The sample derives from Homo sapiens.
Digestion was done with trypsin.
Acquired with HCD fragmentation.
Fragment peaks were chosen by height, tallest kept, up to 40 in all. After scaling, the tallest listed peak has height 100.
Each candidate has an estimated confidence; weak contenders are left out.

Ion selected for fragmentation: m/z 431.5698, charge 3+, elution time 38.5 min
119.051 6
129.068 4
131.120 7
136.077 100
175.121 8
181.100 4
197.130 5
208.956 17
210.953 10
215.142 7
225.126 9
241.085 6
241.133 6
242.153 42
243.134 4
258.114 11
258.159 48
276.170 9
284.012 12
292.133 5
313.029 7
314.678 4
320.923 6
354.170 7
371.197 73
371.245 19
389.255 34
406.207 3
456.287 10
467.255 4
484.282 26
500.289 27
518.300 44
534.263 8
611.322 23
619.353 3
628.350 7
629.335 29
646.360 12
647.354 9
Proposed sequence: LQEIYQELTR
Probability: 0.99
PTMs: none; Share of listed intensity explained: 81%; Bonds covered: 8 of 9; Order not fixed by the main ion series: L1-Q2
Peaks accounted for: 175.121 y1+, 276.170 y2+, 389.255 y3+, 518.300 y4+, 646.360 y5+, 242.153 b2+, 371.197 b3+, 484.282 b4+, 647.354 b5+, 258.159 y2-H2O+, 371.245 y3-H2O+, 500.289 y4-H2O+, 628.350 y5-H2O+, 314.678 y5-H2O++, 225.126 b2-NH3+, 354.170 b3-NH3+, 467.255 b4-NH3+, 629.335 b5-H2O+, 456.287 a4+, 619.353 a5+, 197.130 internal-LT-H2O, 215.142 internal-LT, 292.133 internal-YQ, 534.263 internal-QEIY, 136.077 imm. Y